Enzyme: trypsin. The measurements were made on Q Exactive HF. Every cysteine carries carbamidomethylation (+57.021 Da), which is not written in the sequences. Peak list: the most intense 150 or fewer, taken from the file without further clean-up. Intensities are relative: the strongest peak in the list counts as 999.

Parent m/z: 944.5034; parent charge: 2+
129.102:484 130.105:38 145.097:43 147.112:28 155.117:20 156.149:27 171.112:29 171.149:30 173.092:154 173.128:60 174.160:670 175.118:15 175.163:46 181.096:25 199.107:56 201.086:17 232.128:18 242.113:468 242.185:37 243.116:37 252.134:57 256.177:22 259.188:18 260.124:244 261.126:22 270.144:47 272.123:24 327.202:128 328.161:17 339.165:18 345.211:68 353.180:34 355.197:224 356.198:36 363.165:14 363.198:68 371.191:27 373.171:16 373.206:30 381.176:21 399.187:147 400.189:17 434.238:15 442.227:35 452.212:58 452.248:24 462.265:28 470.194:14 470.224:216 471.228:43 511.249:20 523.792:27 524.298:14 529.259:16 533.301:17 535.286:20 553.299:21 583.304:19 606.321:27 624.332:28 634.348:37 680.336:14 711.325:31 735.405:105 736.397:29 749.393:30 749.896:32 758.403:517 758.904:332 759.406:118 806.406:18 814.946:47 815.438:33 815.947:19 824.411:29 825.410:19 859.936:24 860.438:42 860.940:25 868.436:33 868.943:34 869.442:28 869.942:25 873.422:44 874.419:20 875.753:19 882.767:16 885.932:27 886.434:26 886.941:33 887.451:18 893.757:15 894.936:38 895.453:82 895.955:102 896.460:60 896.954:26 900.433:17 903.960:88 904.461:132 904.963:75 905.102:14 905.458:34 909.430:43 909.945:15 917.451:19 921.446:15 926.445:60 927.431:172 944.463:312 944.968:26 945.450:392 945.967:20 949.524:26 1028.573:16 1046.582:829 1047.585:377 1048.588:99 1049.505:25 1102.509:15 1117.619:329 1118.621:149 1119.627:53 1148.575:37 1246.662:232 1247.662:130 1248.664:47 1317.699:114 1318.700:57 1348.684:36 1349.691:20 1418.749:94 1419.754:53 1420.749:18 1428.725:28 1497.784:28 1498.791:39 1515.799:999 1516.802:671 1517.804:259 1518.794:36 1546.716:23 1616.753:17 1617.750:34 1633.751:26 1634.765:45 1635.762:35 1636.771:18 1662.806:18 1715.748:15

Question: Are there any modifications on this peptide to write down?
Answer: The answer is no.

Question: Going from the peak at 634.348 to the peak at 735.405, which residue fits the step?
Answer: The gap amounts to 101.057; the matching residue is threonine (T) at residue mass 101.048.

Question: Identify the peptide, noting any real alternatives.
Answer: TASIPTAEAPTITTAVTSR
How sure: 0.99

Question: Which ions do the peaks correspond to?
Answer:
ion	m/z
a2	145.097
internal AV	171.112
b2	173.092
y1	175.118
internal PT-H2O	181.096
internal PT	199.107
internal AE	201.086
a3	232.128
b3-H2O	242.113
b3-H2O iso1	243.116
internal PTA-H2O	252.134
b3	260.124
b3 iso1	261.126
internal PTA	270.144
internal AEA	272.123
a4	345.211
b4-H2O	355.197
b4-H2O iso1	356.198
y3	363.198
internal TAEA	373.171
b4	373.206
internal PTAE	399.187
internal PTAE iso1	400.189
b5-H2O	452.248
y4	462.265
internal PTAEA	470.224
internal PTAEA iso1	471.228
y10²⁺	523.792
y10²⁺ iso1	524.298
y5	533.301
b6-H2O	553.299
b7-H2O	624.332
y6	634.348
y7	735.405
y15-H2O²⁺	749.393
y15-NH3²⁺	749.896
y15²⁺	758.403
y15²⁺ iso1	758.904
y15²⁺ iso2	759.406
y16²⁺	814.946
b9-H2O	824.411
b9-H2O iso1	825.410
y9	949.524
y10-H2O	1028.573
y10	1046.582
y10 iso1	1047.585
y10 iso2	1048.588
y11	1117.619
y11 iso1	1118.621
y11 iso2	1119.627
y12	1246.662
y12 iso1	1247.662
y12 iso2	1248.664
y13	1317.699
y13 iso1	1318.700
y14	1418.749
y14 iso1	1419.754
y14 iso2	1420.749
y15-H2O	1497.784
y15-H2O iso1	1498.791
y15	1515.799
y15 iso1	1516.802
y15 iso2	1517.804

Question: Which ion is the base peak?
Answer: m/z 1515.799: y15, the last 15 residues (PTAEAPTITTAVTSR), charge 1+.

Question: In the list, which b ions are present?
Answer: b2, b3 and b4.

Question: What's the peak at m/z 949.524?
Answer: The ion at m/z 949.524 is y9, corresponding to the last 9 residues (TITTAVTSR), charge 1+.

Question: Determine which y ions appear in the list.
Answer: y1, y3, y4, y5, y6, y7, y9, y10, y11, y12, y13, y14, y15 and y16.